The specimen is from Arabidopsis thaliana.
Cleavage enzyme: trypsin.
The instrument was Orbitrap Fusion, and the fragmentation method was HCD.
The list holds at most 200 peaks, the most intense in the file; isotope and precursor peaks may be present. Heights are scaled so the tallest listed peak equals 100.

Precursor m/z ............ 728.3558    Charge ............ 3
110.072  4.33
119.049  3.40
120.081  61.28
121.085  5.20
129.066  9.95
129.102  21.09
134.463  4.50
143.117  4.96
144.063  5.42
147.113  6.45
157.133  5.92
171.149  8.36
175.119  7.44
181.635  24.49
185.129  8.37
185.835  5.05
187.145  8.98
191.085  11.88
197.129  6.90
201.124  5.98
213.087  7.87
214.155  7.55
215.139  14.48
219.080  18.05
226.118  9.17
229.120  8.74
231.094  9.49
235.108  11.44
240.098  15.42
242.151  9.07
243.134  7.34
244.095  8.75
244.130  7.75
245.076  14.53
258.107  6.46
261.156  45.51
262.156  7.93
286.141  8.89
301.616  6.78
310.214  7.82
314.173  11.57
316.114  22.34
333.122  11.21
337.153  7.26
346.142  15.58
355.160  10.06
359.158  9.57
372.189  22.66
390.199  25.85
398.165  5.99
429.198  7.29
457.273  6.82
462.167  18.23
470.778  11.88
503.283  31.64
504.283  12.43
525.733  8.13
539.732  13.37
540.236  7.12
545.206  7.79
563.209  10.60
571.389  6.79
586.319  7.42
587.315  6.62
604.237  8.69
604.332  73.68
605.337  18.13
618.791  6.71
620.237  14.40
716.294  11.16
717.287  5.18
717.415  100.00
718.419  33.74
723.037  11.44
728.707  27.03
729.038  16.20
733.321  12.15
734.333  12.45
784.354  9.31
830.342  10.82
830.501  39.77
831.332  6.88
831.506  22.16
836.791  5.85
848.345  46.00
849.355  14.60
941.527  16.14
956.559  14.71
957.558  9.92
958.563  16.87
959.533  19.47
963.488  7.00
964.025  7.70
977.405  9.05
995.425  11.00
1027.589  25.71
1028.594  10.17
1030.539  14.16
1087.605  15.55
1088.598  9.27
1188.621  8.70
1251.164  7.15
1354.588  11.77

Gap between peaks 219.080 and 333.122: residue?
Between the peaks lies a gap of 114.042, matching asparagine (N), for which the residue mass is 114.043.

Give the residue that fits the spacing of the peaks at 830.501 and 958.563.
The separation is 128.062, consistent with glutamine (Q) at residue mass 128.059.

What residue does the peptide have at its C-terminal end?
Lysine, i.e. K.

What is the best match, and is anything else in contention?
1. M[Oxidation]ANETGLDFTEQIITLENK (99%)

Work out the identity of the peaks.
[(147.113, "y1"), (261.156, "y2"), (390.199, "y3"), (503.283, "y4"), (604.332, "y5"), (717.415, "y6"), (830.501, "y7"), (958.563, "y8"), (1087.605, "y9"), (219.080, "b2"), (333.122, "b3"), (462.167, "b4"), (563.209, "b5"), (620.237, "b6"), (733.321, "b7"), (848.345, "b8"), (995.425, "b9"), (129.102, "y1-H2O"), (244.130, "y2-NH3"), (372.189, "y3-H2O"), (586.319, "y5-H2O"), (941.527, "y8-NH3"), (470.778, "y8-H2O++"), (398.165, "b4-CH4SO"), (545.206, "b5-H2O"), (716.294, "b7-NH3"), (784.354, "b8-CH4SO"), (830.342, "b8-H2O"), (977.405, "b9-H2O"), (191.085, "a2"), (187.145, "internal IT-CO"), (197.129, "internal IT-H2O"), (201.124, "internal LD-CO"), (214.155, "internal QI-CO"), (215.139, "internal IT"), (229.120, "internal LD"), (240.098, "internal EQ-H2O"), (242.151, "internal QI"), (243.134, "internal LE"), (244.095, "internal NE"), (258.107, "internal EQ"), (286.141, "internal GLD"), (359.158, "internal TEQ"), (120.081, "imm F"), (121.085, "imm F iso1"), (504.283, "y4 iso1"), (605.337, "y5 iso1"), (718.419, "y6 iso1"), (831.506, "y7 iso1"), (849.355, "b8 iso1")]

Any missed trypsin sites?
Zero.